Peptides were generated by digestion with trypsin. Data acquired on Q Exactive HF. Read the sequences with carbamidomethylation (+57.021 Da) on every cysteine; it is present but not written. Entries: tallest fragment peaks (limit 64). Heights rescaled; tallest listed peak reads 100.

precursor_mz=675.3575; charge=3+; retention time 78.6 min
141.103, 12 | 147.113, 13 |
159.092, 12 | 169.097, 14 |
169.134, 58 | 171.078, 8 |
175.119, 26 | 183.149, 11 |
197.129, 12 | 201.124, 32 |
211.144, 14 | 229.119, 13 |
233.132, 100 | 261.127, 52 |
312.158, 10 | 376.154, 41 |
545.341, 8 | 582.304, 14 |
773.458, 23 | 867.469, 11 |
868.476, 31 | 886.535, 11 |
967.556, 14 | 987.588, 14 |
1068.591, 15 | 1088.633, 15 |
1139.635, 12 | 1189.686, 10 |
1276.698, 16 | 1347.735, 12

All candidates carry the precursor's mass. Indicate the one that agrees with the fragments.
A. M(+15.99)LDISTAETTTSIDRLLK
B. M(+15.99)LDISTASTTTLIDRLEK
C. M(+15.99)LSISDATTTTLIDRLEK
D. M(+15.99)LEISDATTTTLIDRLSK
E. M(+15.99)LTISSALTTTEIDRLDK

M(+15.99)LDISTASTTTLIDRLEK, choice B. Count of matched b and y ions: 5 for A, 11 for B, 8 for C, 2 for D and 2 for E.

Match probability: 99%
Explained peaks: y1+ 147.11, b2-CH4SO+ 197.13, internal-IS 201.12, internal-LD 229.12, a2+ 233.13, b2+ 261.13, b3-CH4SO+ 312.16, b3+ 376.15, y4+ 545.34, y6+ 773.46, y7+ 886.54, y8+ 987.59, y9+ 1088.63, y10+ 1189.69, y11+ 1276.70, y12+ 1347.74